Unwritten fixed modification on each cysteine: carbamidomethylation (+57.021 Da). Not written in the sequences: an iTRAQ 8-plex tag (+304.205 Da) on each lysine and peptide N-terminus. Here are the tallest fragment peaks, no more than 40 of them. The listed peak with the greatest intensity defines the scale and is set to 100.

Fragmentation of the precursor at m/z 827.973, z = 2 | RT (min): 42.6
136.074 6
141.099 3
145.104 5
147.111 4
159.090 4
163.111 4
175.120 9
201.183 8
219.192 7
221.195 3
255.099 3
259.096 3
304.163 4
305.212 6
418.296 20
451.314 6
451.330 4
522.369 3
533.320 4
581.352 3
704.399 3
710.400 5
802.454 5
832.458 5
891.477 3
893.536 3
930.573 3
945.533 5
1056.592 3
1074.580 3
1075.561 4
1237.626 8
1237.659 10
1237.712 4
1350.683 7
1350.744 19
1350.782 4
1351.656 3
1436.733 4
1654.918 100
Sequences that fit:
#1 LYEIQSSLLER - 0.99
Monoisotopic mass: 1653.9244 Da
Share of listed intensity explained: 25%
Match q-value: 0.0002
Measured neutral mass: 1653.931 Da
Fragment annotation:
136.074 6 Imm-Y
141.099 3 ?
145.104 5 ?
147.111 4 ?
159.090 4 ?
163.111 4 ?
175.120 9 y(1)
201.183 8 ?
219.192 7 ?
221.195 3 ?
255.099 3 ?
259.096 3 ?
304.163 4 y(2)
305.212 6 whole tag
418.296 20 b(1)
451.314 6 ?
451.330 4 ?
522.369 3 ?
533.320 4 ?
581.352 3 b(2)
704.399 3 y(6)
710.400 5 b(3)
802.454 5 ?
832.458 5 y(7)
891.477 3 ?
893.536 3 ?
930.573 3 ?
945.533 5 y(8)
1056.592 3 ?
1074.580 3 y(9)
1075.561 4 ?
1237.626 8 y(10)
1237.659 10 ?
1237.712 4 ?
1350.683 7 ?
1350.744 19 ?
1350.782 4 ?
1351.656 3 ?
1436.733 4 ?
1654.918 100 ?

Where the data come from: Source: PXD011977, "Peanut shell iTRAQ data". The sample originates from Arachis hypogaea. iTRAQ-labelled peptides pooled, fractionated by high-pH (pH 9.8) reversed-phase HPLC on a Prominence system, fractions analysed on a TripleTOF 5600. The proteins underwent trypsin digestion. What were the spectra measured on? TripleTOF 5600.